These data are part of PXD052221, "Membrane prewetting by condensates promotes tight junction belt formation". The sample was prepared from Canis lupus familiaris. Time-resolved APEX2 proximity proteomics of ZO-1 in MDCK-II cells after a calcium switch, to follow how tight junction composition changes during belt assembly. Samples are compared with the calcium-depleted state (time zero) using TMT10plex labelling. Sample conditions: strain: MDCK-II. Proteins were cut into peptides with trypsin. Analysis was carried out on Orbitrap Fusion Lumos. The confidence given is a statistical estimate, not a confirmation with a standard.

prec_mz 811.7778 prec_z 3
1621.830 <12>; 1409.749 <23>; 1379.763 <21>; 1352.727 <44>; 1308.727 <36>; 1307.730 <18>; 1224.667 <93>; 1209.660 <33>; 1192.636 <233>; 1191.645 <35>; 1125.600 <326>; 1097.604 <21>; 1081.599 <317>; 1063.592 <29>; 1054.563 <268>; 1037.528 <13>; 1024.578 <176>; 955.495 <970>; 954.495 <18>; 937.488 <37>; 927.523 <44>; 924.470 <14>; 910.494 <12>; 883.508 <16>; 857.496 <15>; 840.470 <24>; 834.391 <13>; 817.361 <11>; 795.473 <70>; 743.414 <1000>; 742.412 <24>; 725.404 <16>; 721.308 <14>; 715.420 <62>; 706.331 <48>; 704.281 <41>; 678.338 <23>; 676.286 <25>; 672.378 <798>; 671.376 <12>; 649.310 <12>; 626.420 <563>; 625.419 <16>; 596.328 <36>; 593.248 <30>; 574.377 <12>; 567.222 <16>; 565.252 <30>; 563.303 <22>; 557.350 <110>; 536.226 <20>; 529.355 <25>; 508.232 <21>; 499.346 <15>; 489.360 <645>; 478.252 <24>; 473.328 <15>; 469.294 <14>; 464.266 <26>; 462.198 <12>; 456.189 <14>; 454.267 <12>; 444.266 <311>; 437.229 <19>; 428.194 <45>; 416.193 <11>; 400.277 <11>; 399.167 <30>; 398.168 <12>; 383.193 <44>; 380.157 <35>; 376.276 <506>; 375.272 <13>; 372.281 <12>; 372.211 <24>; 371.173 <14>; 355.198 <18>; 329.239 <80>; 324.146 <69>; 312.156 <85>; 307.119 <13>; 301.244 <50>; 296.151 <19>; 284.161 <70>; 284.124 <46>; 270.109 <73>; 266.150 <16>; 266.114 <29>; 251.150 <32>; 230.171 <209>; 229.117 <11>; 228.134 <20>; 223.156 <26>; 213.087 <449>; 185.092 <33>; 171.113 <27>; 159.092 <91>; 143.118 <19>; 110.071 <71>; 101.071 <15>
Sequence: [+229.1629]-VDIDAPDVAVQGPDWHLK[+229.1629]
Est. probability: 99%
Formula: C105[13C]8H175N25[15N]2O32
Bonds covered: 17 of 17
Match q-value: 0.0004
Neutral mass: 2432.312 Da
Interpreted peaks: 376.276 = y1+ | 489.360 = y2+ | 626.420 = y3+ | 927.523 = y5+ | 464.266 = y5++ | 1024.578 = y6+ | 1081.599 = y7+ | 1209.660 = y8+ | 1308.727 = y9+ | 1379.763 = y10+ | 329.239 = b1+ | 444.266 = b2+ | 557.350 = b3+ | 672.378 = b4+ | 743.414 = b5+ | 840.470 = b6+ | 955.495 = b7+ | 1054.563 = b8+ | 1125.600 = b9+ | 1224.667 = b10+ | 1352.727 = b11+ | 1409.749 = b12+ | 1621.830 = b14+ | 795.473 = y4-NH3+ | 910.494 = y5-NH3+ | 1063.592 = y7-H2O+ | 1191.645 = y8-H2O+ | 1192.636 = y8-NH3+ | 596.328 = y8-H2O++ | 725.404 = b5-H2O+ | 937.488 = b7-H2O+ | 301.244 = a1+ | 529.355 = a3+ | 715.420 = a5+ | 1097.604 = a9+ | 143.118 = int VA-CO | 171.113 = int VA | 185.092 = int PD-CO | 213.087 = int PD | 223.156 = int HL-CO | 228.134 = int VQ | 229.117 = int DI | 251.150 = int HL | 270.109 = int GPD | 284.124 = int DAP | 296.151 = int WH-CO | 312.156 = int PDV | 324.146 = int WH | 383.193 = int APDV | 398.168 = int QGPD | 399.167 = int PDW | 437.229 = int WHL | 456.189 = int GPDW | 536.226 = int PDWH | 649.310 = int PDWHL | 101.071 = immonium Q | 110.071 = immonium H | 159.092 = immonium W | 230.171 = whole tag